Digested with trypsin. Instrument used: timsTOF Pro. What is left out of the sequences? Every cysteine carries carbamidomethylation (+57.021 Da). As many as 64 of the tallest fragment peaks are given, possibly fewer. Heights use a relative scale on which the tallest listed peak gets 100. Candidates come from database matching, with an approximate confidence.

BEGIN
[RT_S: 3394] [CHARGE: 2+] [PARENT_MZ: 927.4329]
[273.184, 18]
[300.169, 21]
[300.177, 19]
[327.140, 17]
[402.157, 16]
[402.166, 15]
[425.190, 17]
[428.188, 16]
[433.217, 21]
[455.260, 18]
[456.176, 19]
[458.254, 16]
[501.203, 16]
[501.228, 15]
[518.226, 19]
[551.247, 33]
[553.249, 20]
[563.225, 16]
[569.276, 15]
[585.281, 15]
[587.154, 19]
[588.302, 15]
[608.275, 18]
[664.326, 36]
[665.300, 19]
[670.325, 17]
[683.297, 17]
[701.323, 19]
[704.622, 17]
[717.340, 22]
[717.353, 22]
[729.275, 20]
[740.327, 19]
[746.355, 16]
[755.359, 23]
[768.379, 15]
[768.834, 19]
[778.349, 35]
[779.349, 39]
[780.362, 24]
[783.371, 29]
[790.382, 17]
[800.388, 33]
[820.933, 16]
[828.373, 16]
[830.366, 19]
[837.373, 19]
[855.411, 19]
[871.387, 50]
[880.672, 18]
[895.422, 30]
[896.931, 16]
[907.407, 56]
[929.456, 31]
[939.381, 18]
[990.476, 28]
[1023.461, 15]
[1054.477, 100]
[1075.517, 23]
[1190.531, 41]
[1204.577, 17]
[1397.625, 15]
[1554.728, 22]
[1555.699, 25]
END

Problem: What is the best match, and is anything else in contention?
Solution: LWGTQDVFQDIQEM(ox)K 99%

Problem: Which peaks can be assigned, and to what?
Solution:
551.25	y_4
664.33	y_5
779.35	y_6
907.41	y_7
1054.48	y_8
1554.73	y_13
300.17	b_2
701.32	b_6
800.39	b_7
1075.52	b_9
1190.53	b_10
990.48	y_8-CH4SO
1204.58	y_10-CH4SO
740.33	y_12-H2O++
768.83	y_13-H2O++
569.28	b_5-NH3
683.30	b_6-H2O
783.37	b_7-NH3
929.46	b_8-H2O
402.16	int. GTQD
518.23	int. IQEM(ox)

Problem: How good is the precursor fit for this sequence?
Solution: The deviation from the calculated m/z of 927.4406 is -8.3 ppm.